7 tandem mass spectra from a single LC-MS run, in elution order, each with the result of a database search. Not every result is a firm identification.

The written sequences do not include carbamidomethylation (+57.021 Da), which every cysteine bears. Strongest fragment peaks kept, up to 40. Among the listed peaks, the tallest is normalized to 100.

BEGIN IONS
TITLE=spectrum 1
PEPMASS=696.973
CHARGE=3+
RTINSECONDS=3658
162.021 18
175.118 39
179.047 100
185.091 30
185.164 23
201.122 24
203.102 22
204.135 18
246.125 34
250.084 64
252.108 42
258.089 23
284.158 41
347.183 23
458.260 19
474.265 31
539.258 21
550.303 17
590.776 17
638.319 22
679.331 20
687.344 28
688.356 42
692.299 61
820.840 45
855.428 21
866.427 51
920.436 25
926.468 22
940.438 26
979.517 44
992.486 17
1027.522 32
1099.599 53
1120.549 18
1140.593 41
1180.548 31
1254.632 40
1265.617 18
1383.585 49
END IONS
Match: TTVFPCPGCEHDVDLGER
How sure: fairly high, 90%
Peak annotations:
175.118 → y1
185.091 → b2-H2O
203.102 → b2
284.158 → b3-H2O
474.265 → y4
688.356 → y6
692.299 → y12^2
820.840 → y14^2
940.438 → y8
1383.585 → y12

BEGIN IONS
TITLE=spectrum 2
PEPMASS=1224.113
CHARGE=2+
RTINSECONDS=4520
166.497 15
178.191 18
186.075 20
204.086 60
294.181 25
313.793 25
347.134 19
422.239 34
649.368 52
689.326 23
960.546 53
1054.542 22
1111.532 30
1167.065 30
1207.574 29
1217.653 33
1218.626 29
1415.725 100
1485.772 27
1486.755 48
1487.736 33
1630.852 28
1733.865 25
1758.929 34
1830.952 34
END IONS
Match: GTMSLQAGASKPDENPTINLQFK
How sure: fairly high, 90%
Peak annotations:
294.181 → y2
422.239 → y3
649.368 → y5
689.326 → b7
960.546 → y8
1415.725 → y12
1630.852 → y14
1758.929 → y16

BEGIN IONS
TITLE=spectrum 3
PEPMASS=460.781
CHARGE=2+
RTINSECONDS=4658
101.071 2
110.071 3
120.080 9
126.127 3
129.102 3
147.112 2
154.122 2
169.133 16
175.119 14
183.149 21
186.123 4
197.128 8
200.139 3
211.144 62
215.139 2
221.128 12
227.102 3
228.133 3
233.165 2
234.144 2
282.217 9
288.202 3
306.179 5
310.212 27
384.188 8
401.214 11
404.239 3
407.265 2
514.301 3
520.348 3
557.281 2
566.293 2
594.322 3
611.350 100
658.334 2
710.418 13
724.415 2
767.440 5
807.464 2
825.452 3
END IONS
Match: IPVLEPPR
How sure: low, 45%
Peak annotations:
169.133 → int PV-CO
175.119 → y1
183.149 → a2
197.128 → int PV
211.144 → b2
227.102 → int EP
282.217 → a3
306.179 → y5^2
310.212 → b3
404.239 → y7^2
594.322 → y5-NH3
611.350 → y5
710.418 → y6
807.464 → y7

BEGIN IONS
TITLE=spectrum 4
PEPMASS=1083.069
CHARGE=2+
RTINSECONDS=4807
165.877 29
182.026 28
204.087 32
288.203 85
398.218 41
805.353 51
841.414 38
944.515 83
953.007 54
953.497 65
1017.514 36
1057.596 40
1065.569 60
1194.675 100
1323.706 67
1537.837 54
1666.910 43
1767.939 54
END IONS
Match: LFHTETLEHLQEINIATR
How sure: fairly high, 90%
Peak annotations:
398.218 → b3
944.515 → y8
953.007 → y16^2
1017.514 → y17-H2O^2
1057.596 → y9
1194.675 → y10
1323.706 → y11
1537.837 → y13
1767.939 → y15

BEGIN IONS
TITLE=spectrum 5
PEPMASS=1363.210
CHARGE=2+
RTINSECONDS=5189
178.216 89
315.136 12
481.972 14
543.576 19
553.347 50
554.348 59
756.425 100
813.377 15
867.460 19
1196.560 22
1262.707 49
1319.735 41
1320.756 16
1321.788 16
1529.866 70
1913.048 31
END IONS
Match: SGAVAGGPDTPSAQPLGPPALQPGPGLSTK
How sure: low, 60%
Peak annotations:
756.425 → y8
813.377 → b10
867.460 → y9-NH3
1196.560 → b14
1262.707 → y13
1319.735 → y14
1529.866 → y16
1913.048 → y20

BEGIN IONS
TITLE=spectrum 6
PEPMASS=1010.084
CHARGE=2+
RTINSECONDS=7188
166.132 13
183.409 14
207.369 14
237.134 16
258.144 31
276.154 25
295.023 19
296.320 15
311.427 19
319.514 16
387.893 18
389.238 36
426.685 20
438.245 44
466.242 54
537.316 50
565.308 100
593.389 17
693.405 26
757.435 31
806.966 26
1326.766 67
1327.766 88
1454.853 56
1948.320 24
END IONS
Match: LNTHVKPLIWIESVIEK
How sure: fairly high, 90%
Peak annotations:
237.134 → int HV
258.144 → y2-H2O
276.154 → y2
389.238 → y3
438.245 → a4
466.242 → b4
537.316 → a5
565.308 → b5
693.405 → b6
757.435 → b13-H2O^2
806.966 → b14-H2O^2
1326.766 → y11
1327.766 → y11 M+1
1454.853 → y12

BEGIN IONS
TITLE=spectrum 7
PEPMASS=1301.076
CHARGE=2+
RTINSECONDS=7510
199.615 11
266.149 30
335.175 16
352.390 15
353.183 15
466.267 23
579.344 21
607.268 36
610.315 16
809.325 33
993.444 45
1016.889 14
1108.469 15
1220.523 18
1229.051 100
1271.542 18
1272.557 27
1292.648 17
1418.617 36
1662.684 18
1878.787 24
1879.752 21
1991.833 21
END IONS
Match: GSPPASILSEDEFYDALSDSESER
How sure: fairly high, 90%
Peak annotations:
266.149 → int PPA
353.183 → int SPPA
466.267 → int PPASI
607.268 → y5
610.315 → b7
809.325 → y7
993.444 → y9
1108.469 → y10
1220.523 → y22-NH3^2
1229.051 → y22^2
1271.542 → y11
1272.557 → y23^2
1418.617 → y12
1662.684 → y14
1878.787 → y16
1991.833 → y17

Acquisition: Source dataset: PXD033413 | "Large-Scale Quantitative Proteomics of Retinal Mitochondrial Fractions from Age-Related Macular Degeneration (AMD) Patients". Taxonomy: Homo sapiens. RPE pellets freeze/thawed, differential centrifugation to organelle-enriched fraction; surfactant cocktail extraction, precipitation, on-pellet tryptic digestion; nano-LC (65 cm C18, 180 min) Orbitrap Fusion Lumos DDA, HCD, 240k MS1 (IonStar label-free). Conditions of this sample: material: retinal pigment epithelium, organelle-enriched fraction; clinical group: early AMD (Minnesota Grading System stage 2). The peptides result from digestion with trypsin. Analysis was carried out on Orbitrap Fusion Lumos.